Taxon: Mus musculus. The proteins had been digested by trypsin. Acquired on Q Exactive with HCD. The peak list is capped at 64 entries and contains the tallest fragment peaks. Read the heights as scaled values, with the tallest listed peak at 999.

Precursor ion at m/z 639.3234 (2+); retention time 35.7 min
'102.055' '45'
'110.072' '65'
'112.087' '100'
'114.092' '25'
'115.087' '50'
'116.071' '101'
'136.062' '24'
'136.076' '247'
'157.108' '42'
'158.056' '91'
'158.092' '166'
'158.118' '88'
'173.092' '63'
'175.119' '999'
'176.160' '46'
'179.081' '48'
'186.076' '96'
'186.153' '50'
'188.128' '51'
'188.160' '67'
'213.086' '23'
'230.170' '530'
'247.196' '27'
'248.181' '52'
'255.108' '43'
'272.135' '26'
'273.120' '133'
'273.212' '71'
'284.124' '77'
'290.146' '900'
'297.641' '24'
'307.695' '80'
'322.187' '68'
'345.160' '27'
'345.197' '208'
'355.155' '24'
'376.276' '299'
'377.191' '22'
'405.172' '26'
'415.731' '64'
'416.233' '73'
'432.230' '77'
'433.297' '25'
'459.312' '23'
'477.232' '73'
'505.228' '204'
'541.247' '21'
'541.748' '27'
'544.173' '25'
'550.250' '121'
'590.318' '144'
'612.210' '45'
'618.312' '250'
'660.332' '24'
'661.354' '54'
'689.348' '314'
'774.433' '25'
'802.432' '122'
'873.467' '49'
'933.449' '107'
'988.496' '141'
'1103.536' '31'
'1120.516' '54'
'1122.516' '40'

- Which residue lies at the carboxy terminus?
  Arginine, written R.

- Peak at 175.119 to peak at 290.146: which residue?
  It works out to 115.027, which fits aspartate (D) (residue mass 115.027).

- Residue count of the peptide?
  Residue count: 9.

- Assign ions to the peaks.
  175.12 y1 +R
290.15 y2 +D
405.17 y3 +D
660.33 y6 +ALA
933.45 y8 +C(+57.02)L
345.20 b1 +(+229.16)-N(+0.98)
505.23 b2 +C(+57.02)
618.31 b3 +L
689.35 b4 +A
802.43 b5 +L
873.47 b6 +A
988.50 b7 +D
157.11 y1-H2O
158.09 y1-NH3
272.14 y2-H2O
273.12 y2-NH3
477.23 a2
590.32 a3
661.35 a4
774.43 a5
345.16 int C(+57.02)LA
112.09 imm(R-NH3)
230.17 tag ion

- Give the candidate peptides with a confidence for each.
  (+229.16)-N(+0.98)C(+57.02)LALADDR (prob. 0.99)

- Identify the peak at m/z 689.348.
  The identity of the m/z 689.348 peak is b4: the first 4 residues (NCLA), charge 1+.